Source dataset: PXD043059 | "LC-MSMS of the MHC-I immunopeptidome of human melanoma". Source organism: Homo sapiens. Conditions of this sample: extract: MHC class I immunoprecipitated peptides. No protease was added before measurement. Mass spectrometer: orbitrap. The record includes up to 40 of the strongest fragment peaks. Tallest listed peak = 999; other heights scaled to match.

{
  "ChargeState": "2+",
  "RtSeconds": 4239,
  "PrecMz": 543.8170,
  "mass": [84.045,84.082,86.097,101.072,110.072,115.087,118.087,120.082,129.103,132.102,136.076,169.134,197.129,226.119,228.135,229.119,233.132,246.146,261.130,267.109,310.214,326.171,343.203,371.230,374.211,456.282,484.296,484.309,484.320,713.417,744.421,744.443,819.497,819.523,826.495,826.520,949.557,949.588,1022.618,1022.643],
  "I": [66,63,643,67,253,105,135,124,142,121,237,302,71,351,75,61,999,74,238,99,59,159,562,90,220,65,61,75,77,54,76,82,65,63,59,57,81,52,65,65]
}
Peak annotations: 118.087 = y1 +V, 246.146 = y2 +Q, 343.203 = y3 +P, 456.282 = y4 +L, 713.417 = y6 +EK, 826.495 = y7 +L, 261.130 = b2 +M(ox)L, 374.211 = b3 +L, 744.443 = b6 +EKL, 228.135 = y2-H2O, 229.119 = y2-NH3, 326.171 = y3-NH3, 197.129 = b2-CH4SO, 310.214 = b3-CH4SO, 233.132 = a2, 226.119 = int. PQ, 371.230 = int. LEK, 84.045 = immonium E-H2O, 84.082 = immonium K-NH3, 86.097 = immonium L/I, 101.072 = immonium Q
Leading candidate: M(ox)LLEKLPQV - near certain, 99%
Elemental formula: C49H87N11O14S
Monoisotopic mass: 1085.6155 Da
Error: +3.7 ppm
Share of listed intensity explained: 66%
Protein's organism: Homo sapiens
Measured neutral mass: 1085.619 Da
Order taken from the database: M1-L2, E4-K5